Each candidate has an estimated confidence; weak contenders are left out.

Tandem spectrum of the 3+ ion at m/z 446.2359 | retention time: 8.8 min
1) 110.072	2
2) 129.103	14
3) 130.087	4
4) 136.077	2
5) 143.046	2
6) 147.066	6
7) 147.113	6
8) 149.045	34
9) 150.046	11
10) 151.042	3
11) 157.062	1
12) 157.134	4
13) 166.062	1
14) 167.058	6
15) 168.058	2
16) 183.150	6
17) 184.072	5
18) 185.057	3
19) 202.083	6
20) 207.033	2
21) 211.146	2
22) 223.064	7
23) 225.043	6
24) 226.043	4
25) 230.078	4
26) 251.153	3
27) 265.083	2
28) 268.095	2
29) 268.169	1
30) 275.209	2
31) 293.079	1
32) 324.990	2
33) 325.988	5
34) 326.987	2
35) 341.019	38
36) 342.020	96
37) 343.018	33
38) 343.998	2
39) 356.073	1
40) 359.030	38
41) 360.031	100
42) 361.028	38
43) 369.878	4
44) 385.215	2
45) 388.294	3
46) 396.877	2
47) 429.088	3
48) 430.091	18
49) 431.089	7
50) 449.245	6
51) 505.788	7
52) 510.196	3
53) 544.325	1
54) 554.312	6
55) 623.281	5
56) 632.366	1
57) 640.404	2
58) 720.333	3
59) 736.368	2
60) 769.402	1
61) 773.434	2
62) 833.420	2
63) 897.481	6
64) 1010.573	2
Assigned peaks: 147.11 (y1), 275.21 (y2), 388.29 (y3), 632.37 (y5), 385.22 (y6++), 897.48 (y8), 449.25 (y8++), 1010.57 (y9), 505.79 (y9++), 554.31 (y10++), 369.88 (y10+++), 230.08 (b2), 129.10 (y1-H2O), 130.09 (y1-NH3), 202.08 (a2), 110.07 (H immonium)
Potential peptides: {"NDPLGAHEDIKK": "90%"}
Modified residues: none | Formula: C57H93N17O20 | Explained intensity: 13% | Bonds covered: 8 of 11 | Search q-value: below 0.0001 | From protein: Mitochondrial import receptor subunit TOM70 (TOM70, P07213) | Organism: Saccharomyces cerevisiae | Neutral mass: 1335.686 Da | Residues the ladder does not order: N1-D2, G5-A6, E8-D9

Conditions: The sample under study is from Saccharomyces cerevisiae. The proteins had been digested by trypsin. Fragmentation: HCD.